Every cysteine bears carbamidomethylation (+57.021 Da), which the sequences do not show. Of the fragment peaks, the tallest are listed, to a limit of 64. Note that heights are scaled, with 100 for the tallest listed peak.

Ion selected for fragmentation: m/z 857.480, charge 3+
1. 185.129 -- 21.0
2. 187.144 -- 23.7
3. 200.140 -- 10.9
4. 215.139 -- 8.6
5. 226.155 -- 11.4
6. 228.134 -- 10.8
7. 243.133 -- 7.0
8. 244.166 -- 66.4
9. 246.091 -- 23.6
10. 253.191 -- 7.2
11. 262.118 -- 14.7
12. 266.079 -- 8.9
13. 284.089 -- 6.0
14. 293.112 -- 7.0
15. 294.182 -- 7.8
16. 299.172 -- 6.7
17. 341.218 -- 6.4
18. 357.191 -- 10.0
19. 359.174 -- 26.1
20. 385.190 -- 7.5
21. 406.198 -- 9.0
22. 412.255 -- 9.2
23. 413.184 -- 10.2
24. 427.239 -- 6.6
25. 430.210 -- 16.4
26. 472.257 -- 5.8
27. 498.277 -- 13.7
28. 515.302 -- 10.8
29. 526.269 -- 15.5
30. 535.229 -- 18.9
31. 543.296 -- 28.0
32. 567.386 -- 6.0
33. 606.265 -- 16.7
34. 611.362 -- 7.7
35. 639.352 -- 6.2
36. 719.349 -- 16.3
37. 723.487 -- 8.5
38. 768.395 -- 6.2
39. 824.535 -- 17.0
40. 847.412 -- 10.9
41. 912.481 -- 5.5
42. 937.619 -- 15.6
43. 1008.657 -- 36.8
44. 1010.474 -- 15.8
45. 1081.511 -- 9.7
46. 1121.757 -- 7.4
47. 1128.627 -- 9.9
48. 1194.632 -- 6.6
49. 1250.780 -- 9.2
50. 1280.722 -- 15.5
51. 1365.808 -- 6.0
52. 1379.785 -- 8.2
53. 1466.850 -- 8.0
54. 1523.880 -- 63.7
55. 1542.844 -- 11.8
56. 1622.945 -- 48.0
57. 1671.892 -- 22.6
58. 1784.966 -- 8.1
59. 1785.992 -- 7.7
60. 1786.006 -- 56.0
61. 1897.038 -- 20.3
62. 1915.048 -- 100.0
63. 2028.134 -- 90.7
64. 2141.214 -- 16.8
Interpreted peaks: 185.129 -> b2, 187.144 -> int. LT-CO, 200.140 -> int. NL-CO, 215.139 -> int. LT, 226.155 -> y2-H2O, 228.134 -> int. NL, 243.133 -> int. IE, 244.166 -> y2, 246.091 -> int. MN, 293.112 -> int. EY, 341.218 -> int. NLI, 359.174 -> int. LMN, 406.198 -> int. IEY, 413.184 -> b4-NH3, 430.210 -> b4, 472.257 -> int. LMNL, 515.302 -> a5, 526.269 -> b5-NH3, 543.296 -> b5, 567.386 -> y5, 639.352 -> b6-NH3, 723.487 -> y6, 768.395 -> b7-NH3, 824.535 -> y7, 937.619 -> y8, 1008.657 -> y9, 1250.780 -> y11, 1365.808 -> y12, 1466.850 -> y13, 1523.880 -> y14, 1622.945 -> y15, 1786.006 -> y16, 1897.038 -> y17-H2O, 1915.048 -> y17, 2028.134 -> y18, 2141.214 -> y19
Hits: {"ALMNLIEYVGTDEIALTRPLIPK": 0.99}
PTMs: none
Molecular formula: C117H196N28O34S
Intensity explained: 74%
Bonds covered: 16 of 22
From protein: Importin N-terminal domain-containing protein (NEMVEDRAFT_v1g248390, A7T0R7)
Protein positions: 182-204
Measured neutral mass: 2569.418 Da

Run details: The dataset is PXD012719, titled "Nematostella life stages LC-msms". Taxon: Nematostella vectensis. Enzyme: trypsin. Instrument of acquisition: Q Exactive. Multiply charged fragments may be listed at their singly charged m/z, since the data were charge-deconvoluted.